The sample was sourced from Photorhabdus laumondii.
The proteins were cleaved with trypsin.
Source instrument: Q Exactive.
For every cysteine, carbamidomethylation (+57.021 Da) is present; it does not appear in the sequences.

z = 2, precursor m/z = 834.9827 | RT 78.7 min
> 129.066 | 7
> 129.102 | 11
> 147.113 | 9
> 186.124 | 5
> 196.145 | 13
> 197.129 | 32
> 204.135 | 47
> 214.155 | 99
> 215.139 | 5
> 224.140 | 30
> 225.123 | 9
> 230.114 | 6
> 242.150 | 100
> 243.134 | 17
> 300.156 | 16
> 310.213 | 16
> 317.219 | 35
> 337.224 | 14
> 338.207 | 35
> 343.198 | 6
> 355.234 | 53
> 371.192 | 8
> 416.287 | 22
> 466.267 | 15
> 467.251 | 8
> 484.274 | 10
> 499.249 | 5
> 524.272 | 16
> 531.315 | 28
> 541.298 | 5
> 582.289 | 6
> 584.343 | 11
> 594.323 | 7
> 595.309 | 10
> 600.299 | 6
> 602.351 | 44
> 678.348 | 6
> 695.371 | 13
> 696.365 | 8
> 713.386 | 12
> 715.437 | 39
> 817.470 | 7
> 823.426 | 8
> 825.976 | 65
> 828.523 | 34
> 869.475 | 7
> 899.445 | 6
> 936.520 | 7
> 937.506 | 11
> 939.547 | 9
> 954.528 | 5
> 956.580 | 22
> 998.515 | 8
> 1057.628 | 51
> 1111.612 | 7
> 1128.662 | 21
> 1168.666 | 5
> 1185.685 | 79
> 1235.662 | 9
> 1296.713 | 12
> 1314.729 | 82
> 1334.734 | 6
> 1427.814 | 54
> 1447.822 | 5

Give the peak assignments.
int. GA 129.066, y1-H2O 129.102, y1 147.113, y2-H2O 186.124, y2 204.135, a2 214.155, int. IE-CO 215.139, b2-H2O 224.140, b2-NH3 225.123, int. TQ 230.114, b2 242.150, int. IE 243.134, int. IEG 300.156, y3 317.219, b3-H2O 337.224, b3-NH3 338.207, int. TQL 343.198, b3 355.234, int. IEGA 371.192, y4 416.287, b4-H2O 466.267, b4-NH3 467.251, b4 484.274, b5-NH3 524.272, y5 531.315, b5 541.298, y6-H2O 584.343, b6-H2O 594.323, b6-NH3 595.309, y6 602.351, b7-H2O 695.371, b7-H2O iso1 696.365, b7 713.386, y7 715.437, b8-H2O 823.426, parent-H2O 2+ 825.976, y8 828.523, b9-H2O 936.520, b9-NH3 937.506, y9-NH3 939.547, b9 954.528, y9 956.580, y10 1057.628, y11 1128.662, y12-NH3 1168.666, y12 1185.685, b12-H2O 1235.662, y13-H2O 1296.713, y13 1314.729, b13-H2O 1334.734, y14 1427.814, b14-H2O 1447.822

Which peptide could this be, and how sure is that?
QLIEGATQLLADVLGK (high)